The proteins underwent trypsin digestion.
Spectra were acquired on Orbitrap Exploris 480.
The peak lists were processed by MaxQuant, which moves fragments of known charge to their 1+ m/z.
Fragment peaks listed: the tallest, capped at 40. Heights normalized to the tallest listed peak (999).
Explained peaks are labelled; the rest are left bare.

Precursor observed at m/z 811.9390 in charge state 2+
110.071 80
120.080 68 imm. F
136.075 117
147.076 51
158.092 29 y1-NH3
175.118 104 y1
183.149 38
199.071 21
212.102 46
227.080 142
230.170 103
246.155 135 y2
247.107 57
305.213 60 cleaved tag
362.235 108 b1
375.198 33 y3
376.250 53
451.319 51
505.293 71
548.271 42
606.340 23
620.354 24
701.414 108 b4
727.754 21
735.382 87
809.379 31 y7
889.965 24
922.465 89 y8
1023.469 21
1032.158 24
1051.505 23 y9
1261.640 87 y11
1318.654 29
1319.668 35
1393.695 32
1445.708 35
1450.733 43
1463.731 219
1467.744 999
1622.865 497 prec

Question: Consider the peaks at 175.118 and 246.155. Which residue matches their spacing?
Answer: Observed difference: 71.037. Matching residue: alanine (A). Residue mass: 71.037.

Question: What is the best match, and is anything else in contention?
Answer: [TMTpro]-GPLEISAFEEAR
How sure: 0.99

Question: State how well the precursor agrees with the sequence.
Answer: The error is -0.1 ppm, given a calculated m/z of 811.9391.